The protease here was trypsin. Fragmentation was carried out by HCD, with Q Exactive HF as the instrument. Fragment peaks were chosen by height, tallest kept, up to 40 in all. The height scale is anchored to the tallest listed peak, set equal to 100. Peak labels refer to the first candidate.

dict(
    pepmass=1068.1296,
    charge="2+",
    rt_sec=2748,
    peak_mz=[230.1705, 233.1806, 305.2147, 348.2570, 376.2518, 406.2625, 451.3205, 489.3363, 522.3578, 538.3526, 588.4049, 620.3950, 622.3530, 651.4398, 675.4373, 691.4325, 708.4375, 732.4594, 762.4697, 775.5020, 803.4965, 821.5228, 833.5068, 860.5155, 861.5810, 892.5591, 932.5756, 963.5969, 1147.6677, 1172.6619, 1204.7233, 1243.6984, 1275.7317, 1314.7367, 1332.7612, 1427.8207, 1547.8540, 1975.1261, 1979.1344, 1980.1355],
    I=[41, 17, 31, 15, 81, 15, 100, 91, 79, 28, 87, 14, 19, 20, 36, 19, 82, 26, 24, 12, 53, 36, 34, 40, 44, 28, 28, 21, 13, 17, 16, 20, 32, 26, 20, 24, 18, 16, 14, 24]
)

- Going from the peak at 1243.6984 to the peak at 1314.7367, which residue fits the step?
  The separation is 71.0383, consistent with alanine (A) at residue mass 71.0371.

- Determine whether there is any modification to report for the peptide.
  Yes. Modification list: a TMTpro tag on the N-terminus and a TMTpro tag on K16.

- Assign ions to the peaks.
  451.32 y1
522.36 y2
708.44 y3
821.52 y4
892.56 y5
963.60 y6
1275.73 y9
1332.76 y10
1547.85 y13
376.25 b1
489.34 b2
588.40 b3
675.44 b4
732.46 b5
803.50 b6
860.52 b7
1172.66 b10
1243.70 b11
1314.74 b12
1427.82 b13
348.26 a1
775.50 a6
305.21 whole tag

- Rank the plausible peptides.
  1. (tmtpro)-ALVSGAGPSQAALWAK(tmtpro), probability 99%

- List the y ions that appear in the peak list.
  y1, y2, y3, y4, y5, y6, y9, y10 and y13.